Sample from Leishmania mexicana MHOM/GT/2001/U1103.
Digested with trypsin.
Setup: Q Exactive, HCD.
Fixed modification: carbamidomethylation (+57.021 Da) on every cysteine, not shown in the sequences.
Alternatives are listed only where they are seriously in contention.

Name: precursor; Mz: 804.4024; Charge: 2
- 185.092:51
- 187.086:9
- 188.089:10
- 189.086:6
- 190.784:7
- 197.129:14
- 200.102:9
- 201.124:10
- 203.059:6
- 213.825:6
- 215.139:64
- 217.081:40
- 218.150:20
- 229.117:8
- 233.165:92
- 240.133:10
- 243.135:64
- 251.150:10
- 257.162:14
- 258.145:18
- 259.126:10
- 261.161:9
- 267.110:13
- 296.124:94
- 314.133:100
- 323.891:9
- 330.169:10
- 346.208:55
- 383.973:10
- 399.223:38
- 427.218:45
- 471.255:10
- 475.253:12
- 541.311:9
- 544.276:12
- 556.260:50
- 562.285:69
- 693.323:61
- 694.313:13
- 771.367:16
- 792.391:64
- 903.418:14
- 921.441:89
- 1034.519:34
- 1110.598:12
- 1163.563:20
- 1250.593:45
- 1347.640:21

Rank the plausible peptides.
FLPSEIEVMSEAQK [99%]

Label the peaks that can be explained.
346.21  y3
475.25  y4
562.29  y5
693.32  y6
792.39  y7
921.44  y8
1034.52  y9
1163.56  y10
1250.59  y11
1347.64  y12
261.16  b2
257.16  y2-18
258.15  y2-17
544.28  y5-18
903.42  y8-18
233.17  a2
185.09  internal-PS
189.09  internal-SE-28
200.10  internal-AQ
201.12  internal-EV-28
215.14  internal-EI-28
217.08  internal-SE
229.12  internal-EV
243.14  internal-EI
296.12  internal-PSE-18
314.13  internal-PSE
330.17  internal-SEI
427.22  internal-LPSE
556.26  internal-PSEIE

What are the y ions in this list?
y3, y4, y5, y6, y7, y8, y9, y10, y11 and y12.

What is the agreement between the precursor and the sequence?
The calculated m/z is 804.4029, so the error is -0.6 ppm.

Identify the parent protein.
Protein kinase domain-containing protein (LMXM_18_0270, E9ARG4), residues 336 to 349.

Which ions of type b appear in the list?
b2.